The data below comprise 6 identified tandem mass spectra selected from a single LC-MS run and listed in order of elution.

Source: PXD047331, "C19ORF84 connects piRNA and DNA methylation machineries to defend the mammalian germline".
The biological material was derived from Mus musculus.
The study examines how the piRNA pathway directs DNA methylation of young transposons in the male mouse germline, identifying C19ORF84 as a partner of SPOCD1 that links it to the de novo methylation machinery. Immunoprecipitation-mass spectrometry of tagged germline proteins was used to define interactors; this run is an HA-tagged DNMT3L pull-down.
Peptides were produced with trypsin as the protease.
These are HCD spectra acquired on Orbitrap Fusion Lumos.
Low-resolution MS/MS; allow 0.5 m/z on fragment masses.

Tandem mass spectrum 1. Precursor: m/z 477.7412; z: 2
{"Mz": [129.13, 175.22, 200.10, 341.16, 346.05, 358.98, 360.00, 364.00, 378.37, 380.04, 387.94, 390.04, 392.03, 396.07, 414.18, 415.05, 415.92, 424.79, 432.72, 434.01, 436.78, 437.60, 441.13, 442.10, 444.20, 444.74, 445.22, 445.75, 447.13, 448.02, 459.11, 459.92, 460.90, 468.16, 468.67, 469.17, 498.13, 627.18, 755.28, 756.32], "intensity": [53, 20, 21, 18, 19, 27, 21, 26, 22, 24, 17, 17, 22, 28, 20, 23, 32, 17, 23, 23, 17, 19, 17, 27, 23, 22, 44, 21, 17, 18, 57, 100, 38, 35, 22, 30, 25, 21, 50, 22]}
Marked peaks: y(1) = 175.22, y(4) = 498.13, y(5) = 627.18, y(6) = 755.28, y(6) 2+ = 378.37, b(2) = 200.10, precursor-H2O 2+ = 468.67, y(6) isotope = 756.32
Possible sequences:
1. AKQEHEGR, confident, 98%

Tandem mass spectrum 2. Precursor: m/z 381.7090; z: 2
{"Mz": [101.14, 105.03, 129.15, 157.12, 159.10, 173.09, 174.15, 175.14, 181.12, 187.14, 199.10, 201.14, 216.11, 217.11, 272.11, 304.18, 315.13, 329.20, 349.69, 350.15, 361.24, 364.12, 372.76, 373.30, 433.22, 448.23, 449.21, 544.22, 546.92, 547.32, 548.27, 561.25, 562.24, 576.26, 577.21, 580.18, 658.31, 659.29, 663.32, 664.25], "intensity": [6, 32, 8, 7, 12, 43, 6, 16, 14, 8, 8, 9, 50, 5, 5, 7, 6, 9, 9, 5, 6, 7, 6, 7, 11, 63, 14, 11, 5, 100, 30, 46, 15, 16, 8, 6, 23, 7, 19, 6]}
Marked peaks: y(1) = 175.14, y(3) = 361.24, y(4) = 448.23, y(5) = 547.32, b(2) = 216.11, b(3) = 315.13, y(1)-H2O = 157.12, y(6)-NH3 = 658.31, b(2)-NH3 = 199.10, precursor-H2O 2+ = 372.76, y(4) isotope = 449.21, y(5) isotope = 548.27, y(6)-NH3 isotope = 659.29
Possible sequences:
1. SQVSSVR, fairly confident, 95%

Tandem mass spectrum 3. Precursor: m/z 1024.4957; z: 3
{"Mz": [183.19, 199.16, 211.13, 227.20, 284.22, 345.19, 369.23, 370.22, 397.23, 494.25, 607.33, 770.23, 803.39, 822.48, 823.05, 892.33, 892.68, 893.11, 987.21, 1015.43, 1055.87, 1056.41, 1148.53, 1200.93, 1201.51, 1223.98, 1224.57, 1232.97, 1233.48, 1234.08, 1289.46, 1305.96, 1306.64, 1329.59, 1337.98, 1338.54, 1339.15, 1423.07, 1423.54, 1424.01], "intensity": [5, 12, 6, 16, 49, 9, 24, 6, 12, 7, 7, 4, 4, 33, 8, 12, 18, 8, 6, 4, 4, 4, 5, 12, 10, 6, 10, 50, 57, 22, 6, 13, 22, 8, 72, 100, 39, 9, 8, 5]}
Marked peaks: y(3) = 345.19, y(19) 2+ = 1055.87, y(22) 2+ = 1233.48, y(22) 3+ = 822.48, y(23) 2+ = 1289.46, y(24) 2+ = 1338.54, y(24) 3+ = 892.68, y(26) 2+ = 1423.07, b(2) = 227.20, b(3) = 284.22, b(4) = 397.23, b(5) = 494.25, b(6) = 607.33, y(10)-NH3 = 1148.53, y(22)-H2O 2+ = 1223.98, a(2) = 199.16, a(4) = 369.23
Possible sequences:
1. LLGLPLPEQGDQDGSQEEEM(ox)SSLEKPTK, fairly confident, 90%

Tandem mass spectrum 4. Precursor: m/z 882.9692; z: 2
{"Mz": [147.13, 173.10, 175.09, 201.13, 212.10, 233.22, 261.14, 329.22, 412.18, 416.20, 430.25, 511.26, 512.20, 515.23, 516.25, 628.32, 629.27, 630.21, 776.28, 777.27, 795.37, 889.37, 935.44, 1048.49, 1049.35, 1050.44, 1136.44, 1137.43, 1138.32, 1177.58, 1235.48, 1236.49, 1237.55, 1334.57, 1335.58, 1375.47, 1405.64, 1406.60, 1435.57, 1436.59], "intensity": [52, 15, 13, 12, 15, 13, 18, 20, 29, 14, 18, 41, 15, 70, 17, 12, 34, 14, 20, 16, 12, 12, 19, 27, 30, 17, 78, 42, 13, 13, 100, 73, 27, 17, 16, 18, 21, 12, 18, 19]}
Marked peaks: y(1) = 175.09, y(4) = 416.20, y(8) = 935.44, y(9) = 1048.49, y(10) = 1177.58, y(12) = 1405.64, b(2) = 261.14, a(2) = 233.22, y(12) isotope = 1406.60
Possible sequences:
1. IFVNNELNELYAGLR, fairly confident, 90%

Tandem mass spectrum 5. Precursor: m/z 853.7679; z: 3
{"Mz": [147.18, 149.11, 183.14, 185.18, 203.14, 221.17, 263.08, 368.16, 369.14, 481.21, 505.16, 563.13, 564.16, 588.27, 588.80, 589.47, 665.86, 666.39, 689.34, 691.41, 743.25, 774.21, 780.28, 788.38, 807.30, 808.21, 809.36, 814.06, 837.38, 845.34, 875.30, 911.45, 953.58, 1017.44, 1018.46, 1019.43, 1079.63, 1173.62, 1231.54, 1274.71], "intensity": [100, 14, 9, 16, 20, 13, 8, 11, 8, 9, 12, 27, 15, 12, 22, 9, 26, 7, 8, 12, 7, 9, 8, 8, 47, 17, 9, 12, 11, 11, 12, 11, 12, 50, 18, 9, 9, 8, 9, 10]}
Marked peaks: y(1) = 147.18, y(5) = 563.13, y(7) = 807.30, y(9) = 1017.44, b(2) = 263.08, b(4) = 505.16, b(6) = 689.34, b(7) = 788.38, b(10) = 1173.62, y(7) isotope = 808.21, y(9) isotope = 1018.46
Possible sequences:
1. FDLEIAVEQQLGAQPLPFPGM(ox)DK, fairly confident, 90%

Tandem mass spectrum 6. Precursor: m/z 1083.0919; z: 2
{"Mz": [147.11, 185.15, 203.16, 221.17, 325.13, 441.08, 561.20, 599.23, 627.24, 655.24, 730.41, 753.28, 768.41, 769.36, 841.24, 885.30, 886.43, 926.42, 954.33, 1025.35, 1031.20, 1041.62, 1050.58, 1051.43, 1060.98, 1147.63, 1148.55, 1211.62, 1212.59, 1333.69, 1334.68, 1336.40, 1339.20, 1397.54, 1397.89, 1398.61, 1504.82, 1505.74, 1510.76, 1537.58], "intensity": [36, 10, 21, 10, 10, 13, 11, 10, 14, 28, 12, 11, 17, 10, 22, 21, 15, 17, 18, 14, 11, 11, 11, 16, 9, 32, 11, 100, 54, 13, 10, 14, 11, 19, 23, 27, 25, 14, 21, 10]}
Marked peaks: y(6) = 730.41, y(11) = 1211.62, y(12) = 1397.89, y(13) = 1510.76, b(6) = 655.24, b(7) = 768.41, b(8) = 954.33, b(9) = 1051.43, b(12) = 1336.40, a(6) = 627.24, a(8) = 926.42, a(14) = 1504.82, b(7) isotope = 769.36, y(11) isotope = 1212.59
Possible sequences:
1. LPSEDLLWPDIGVPIM(ox)VVR, fairly confident, 90%